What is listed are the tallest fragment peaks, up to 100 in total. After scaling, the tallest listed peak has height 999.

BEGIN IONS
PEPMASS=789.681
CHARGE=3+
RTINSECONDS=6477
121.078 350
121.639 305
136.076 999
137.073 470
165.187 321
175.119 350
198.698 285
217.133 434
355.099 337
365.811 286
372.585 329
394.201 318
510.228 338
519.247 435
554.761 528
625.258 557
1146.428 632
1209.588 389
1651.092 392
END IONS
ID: SGYQRPYGQALDDYQDGYDR 90%
Modifications: none
Calculated mass: 2366.0200 Da
Share of listed intensity explained: 48%
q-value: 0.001
Measured neutral mass: 2366.021 Da
Identified fragments: y1 (175.119) | y4 (510.228) | y5 (625.258) | y9 (1146.428) | b9++ (519.247) | b10++ (554.761) | Y immonium (136.076)

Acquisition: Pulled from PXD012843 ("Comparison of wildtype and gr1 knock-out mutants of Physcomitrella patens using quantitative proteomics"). Source organism: Physcomitrium patens. Conditions of this sample: material: protonema; treatment: low light; mixed genotypes: wild type background (plastid roGFP2 sensor line) and gr1 knockout. Protein digestion was performed with trypsin. Instrument and fragmentation method: Q Exactive, HCD.